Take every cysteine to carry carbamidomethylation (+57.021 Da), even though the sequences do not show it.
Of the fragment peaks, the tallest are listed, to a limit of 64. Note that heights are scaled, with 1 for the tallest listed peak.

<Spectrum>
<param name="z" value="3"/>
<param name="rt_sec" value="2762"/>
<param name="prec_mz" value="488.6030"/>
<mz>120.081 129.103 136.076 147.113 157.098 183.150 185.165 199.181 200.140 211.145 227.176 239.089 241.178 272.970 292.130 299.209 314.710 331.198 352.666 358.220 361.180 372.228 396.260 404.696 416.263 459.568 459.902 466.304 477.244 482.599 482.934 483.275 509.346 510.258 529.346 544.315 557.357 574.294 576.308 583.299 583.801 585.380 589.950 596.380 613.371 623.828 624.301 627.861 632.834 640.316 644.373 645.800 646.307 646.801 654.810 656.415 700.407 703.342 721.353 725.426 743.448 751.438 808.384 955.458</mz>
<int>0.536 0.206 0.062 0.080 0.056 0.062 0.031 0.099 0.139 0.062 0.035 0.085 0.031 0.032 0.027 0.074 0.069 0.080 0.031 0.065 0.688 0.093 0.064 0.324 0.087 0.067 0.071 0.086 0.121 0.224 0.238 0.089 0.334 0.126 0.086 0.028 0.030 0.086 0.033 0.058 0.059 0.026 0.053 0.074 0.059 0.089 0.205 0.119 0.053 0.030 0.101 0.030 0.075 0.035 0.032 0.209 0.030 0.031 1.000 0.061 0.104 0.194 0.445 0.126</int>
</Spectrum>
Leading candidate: AKVPLFSPNFSEK [99%]
Calculated monoisotopic mass: 1462.7820 Da; Matched intensity: 72%; Bond coverage: 9 of 12; Source protein: Zinc phosphodiesterase ELAC protein 2 (ELAC2, Q9BQ52); Protein positions: 730-742; Protein's organism: Homo sapiens; Neutral mass: 1462.787 Da
Annotated peaks: 120.081 is Imm-F, 129.103 is y1-H2O, 147.113 is y1, 183.150 is internal PL-CO, 200.140 is b2, 211.145 is internal PL, 299.209 is b3, 352.666 is y6-NH3 2+, 361.180 is y6 2+, 372.228 is b7 2+, 396.260 is b4, 404.696 is y7 2+, 482.599 is p-H2O 3+, 482.934 is p-H2O 3+ iso1, 509.346 is b5, 510.258 is y4, 574.294 is y10-H2O 2+, 583.299 is y10 2+, 583.801 is y10 2+ iso1, 623.828 is y11-H2O 2+, 624.301 is y5, 632.834 is y11 2+, 656.415 is b6, 703.342 is y6-H2O, 721.353 is y6, 743.448 is b7, 808.384 is y7, 955.458 is y8

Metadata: Sample: Homo sapiens. Fragmentation was done with HCD.